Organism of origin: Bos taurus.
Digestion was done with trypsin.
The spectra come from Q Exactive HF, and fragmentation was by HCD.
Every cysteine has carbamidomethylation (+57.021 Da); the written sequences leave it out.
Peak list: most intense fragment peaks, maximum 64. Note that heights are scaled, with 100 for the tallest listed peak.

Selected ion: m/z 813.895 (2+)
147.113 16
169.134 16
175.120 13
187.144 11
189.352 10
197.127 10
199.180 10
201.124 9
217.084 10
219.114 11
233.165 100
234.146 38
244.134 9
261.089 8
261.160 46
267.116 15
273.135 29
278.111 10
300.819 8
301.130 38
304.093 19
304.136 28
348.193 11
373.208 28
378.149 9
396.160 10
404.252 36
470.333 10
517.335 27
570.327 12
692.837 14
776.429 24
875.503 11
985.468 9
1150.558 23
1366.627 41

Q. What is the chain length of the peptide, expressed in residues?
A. 14 amino acid residues.

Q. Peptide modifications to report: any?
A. None to report.

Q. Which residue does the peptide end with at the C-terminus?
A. K (lysine).

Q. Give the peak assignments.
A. y1 +K = 147.113, y2 +S = 234.146, y4 +GI = 404.252, y5 +L = 517.335, y7 +CV = 776.429, y8 +V = 875.503, y10 +DC = 1150.558, y12 +SE = 1366.627, b2 +FL = 261.160, b3 +S = 348.193, a2 = 233.165, internal LS = 201.124, internal SE = 217.084

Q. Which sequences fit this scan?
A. FLSEDCVCVLGISK (confident, 99%)

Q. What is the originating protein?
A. ATP-dependent 6-phosphofructokinase (PFKP, E1BCW3), residues 830 to 843.